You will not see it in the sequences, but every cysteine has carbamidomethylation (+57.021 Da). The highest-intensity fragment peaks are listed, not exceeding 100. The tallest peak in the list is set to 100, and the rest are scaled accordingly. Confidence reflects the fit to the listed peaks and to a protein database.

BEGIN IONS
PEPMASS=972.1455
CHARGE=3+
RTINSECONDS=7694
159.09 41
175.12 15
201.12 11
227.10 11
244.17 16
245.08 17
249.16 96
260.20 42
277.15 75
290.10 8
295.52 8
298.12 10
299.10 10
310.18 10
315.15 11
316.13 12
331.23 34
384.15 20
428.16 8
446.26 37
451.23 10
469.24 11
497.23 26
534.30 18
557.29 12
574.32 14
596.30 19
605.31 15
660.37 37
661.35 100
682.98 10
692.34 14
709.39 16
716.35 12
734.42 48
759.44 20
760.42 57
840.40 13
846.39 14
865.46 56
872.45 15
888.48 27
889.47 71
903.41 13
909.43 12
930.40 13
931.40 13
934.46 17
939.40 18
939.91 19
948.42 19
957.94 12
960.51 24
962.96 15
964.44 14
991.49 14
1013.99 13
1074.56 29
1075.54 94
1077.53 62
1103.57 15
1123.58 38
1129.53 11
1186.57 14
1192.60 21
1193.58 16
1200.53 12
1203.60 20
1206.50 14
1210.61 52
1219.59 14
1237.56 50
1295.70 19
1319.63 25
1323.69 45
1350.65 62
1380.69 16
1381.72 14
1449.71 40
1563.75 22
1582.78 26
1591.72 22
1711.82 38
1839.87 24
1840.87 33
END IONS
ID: IYLSTRPEYSIGSDEQWEVSQN[Deamidated]ALK (98%)
PTMs: deamidation on N22 | Formula: C129H196N32O45 | Calculated mass: 2913.4032 Da | Precursor mass error: +3.9 ppm | Share of listed intensity explained: 56% | Backbone bonds with an ion: 17 of 24
Fragment annotation: {"y6": 661.35, "a2": 249.16, "y9": 1075.54, "b2": 277.15, "y8": 889.47, "y7": 760.42, "b10": 1210.61, "b6": 734.42, "b11": 1323.69, "y2": 260.20, "W immonium": 159.09, "b9": 1123.58, "b15": 1711.82, "y4": 446.26, "y3": 331.23, "b16 M+1": 1840.87, "b14": 1582.78, "y23++": 1319.63, "b16": 1839.87, "b8": 960.51, "y14": 1591.72, "b10-H2O": 1192.60, "y10": 1203.60, "a11": 1295.70, "int. DE": 245.08, "b10-NH3": 1193.58, "y21++": 1219.59, "y10-NH3": 1186.57, "y5": 574.32, "y5-NH3": 557.29, "int. WE": 316.13, "int. PE": 227.10, "int. QW": 315.15, "int. LS": 201.12, "int. WE-H2O": 298.12}

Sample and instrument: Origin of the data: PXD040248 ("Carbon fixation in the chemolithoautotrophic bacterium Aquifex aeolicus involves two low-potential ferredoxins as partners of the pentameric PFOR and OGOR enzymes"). The specimen is from Aquifex aeolicus. Sample details: strain: VF5; material: cells; medium: SME mineral medium with thiosulfate under H2/CO2; time: late exponential phase; extract: total protein extract (5% SDS), S-Trap digestion. The peptides result from digestion with trypsin. Which instrument and fragmentation? Q Exactive and HCD.